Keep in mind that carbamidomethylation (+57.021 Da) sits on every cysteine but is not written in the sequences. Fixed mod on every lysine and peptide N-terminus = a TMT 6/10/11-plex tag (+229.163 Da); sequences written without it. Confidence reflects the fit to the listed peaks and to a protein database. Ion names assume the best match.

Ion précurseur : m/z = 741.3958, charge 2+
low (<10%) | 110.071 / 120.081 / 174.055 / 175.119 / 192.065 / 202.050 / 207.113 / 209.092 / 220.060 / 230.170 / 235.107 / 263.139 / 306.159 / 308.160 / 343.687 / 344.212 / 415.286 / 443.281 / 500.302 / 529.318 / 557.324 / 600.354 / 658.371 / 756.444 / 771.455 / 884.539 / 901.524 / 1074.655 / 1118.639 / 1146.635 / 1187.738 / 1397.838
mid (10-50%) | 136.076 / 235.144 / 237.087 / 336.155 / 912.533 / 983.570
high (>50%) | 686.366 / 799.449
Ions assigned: 237.09 -> y1 | 336.16 -> y2 | 344.21 -> b1 | 443.28 -> b2 | 500.30 -> b3 | 557.32 -> b4 | 686.37 -> b5 | 799.45 -> b6 | 912.53 -> b7 | 983.57 -> b8 | 1146.64 -> b9 | 415.29 -> a2 | 658.37 -> a5 | 771.46 -> a6 | 884.54 -> a7 | 1118.64 -> a9 | 207.11 -> internal AY-CO | 235.11 -> internal AY | 235.14 -> internal YV-CO | 263.14 -> internal YV | 136.08 -> imm Y | 230.17 -> cleaved tag
Proposed peptides: {"NVGGEIIAYVW[+31.9898]": "90%"}
Calculated mass: 1480.7765 Da | Error: +0.4 ppm | Matched intensity: 84% | Measured neutral mass: 1480.777 Da | Order taken from the database: none

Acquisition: This sample is of Staphylococcus aureus origin. The sample: tmt mix: ticagrelor doses and temperatures (2D thermal proteome profiling). Digestion was done with trypsin. For these measurements the instrument was Q Exactive.